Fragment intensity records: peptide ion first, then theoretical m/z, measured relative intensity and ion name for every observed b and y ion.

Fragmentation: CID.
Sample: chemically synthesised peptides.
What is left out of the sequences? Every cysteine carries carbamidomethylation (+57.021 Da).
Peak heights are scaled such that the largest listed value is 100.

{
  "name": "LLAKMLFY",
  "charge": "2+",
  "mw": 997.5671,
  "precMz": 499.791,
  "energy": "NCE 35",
  "mz": [182.081, 227.175, 298.213, 329.150, 386.707, 409.254, 426.307, 442.234, 443.249, 557.348, 573.274, 670.432, 701.369, 772.406, 817.500, 885.490],
  "height": [29, 30, 3, 24, 2, 9, 2, 2, 4, 2, 2, 24, 6, 100, 62, 4],
  "ion": ["y(1)", "b(2)", "b(3)", "y(2)", "y(6)++", "b(7)++", "b(4)", "y(3)", "y(7)++", "b(5)", "y(4)", "b(6)", "y(5)", "y(6)", "b(7)", "y(7)"]
}

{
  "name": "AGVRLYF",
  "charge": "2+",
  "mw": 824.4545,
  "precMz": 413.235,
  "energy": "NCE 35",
  "mz": [129.066, 166.086, 228.134, 249.163, 329.150, 330.695, 349.205, 377.716, 384.235, 442.234, 497.319, 598.335, 660.383, 697.403, 754.425],
  "height": [2, 50, 2, 1, 14, 20, 2, 3, 6, 2, 15, 9, 100, 7, 4],
  "ion": ["b(2)", "y(1)", "b(3)", "b(5)++", "y(2)", "b(6)++", "y(5)++", "y(6)++", "b(4)", "y(3)", "b(5)", "y(4)", "b(6)", "y(5)", "y(6)"]
}

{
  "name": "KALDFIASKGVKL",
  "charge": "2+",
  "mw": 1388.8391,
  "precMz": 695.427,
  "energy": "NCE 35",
  "mz": [260.197, 313.223, 359.265, 416.287, 428.250, 481.805, 516.298, 539.319, 544.382, 565.832, 575.319, 595.861, 629.880, 631.414, 688.403, 702.451, 759.440, 815.535, 846.472, 962.603, 974.567, 1031.588, 1077.630, 1130.657, 1190.714, 1261.751],
  "height": [9, 3, 1, 7, 18, 3, 2, 3, 5, 9, 8, 12, 100, 34, 7, 11, 10, 15, 6, 31, 12, 4, 13, 38, 9, 8],
  "ion": ["y(2)", "b(3)", "y(3)", "y(4)", "b(4)", "y(9)++", "b(10)++", "y(10)++", "y(5)", "b(11)++", "b(5)", "y(11)++", "b(12)++", "y(6)", "b(6)", "y(7)", "b(7)", "y(8)", "b(8)", "y(9)", "b(9)", "b(10)", "y(10)", "b(11)", "y(11)", "y(12)"]
}

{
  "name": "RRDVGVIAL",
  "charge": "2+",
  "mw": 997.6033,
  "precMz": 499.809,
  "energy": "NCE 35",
  "mz": [203.139, 264.156, 292.667, 313.210, 316.223, 342.201, 398.743, 428.236, 434.262, 472.313, 527.305, 571.381, 683.395, 796.479],
  "height": [10, 2, 6, 13, 5, 39, 76, 19, 100, 3, 3, 13, 6, 3],
  "ion": ["y(2)", "b(4)++", "b(5)++", "b(2)", "y(3)", "b(6)++", "b(7)++", "b(3)", "b(8)++", "y(5)", "b(4)", "y(6)", "b(6)", "b(7)"]
}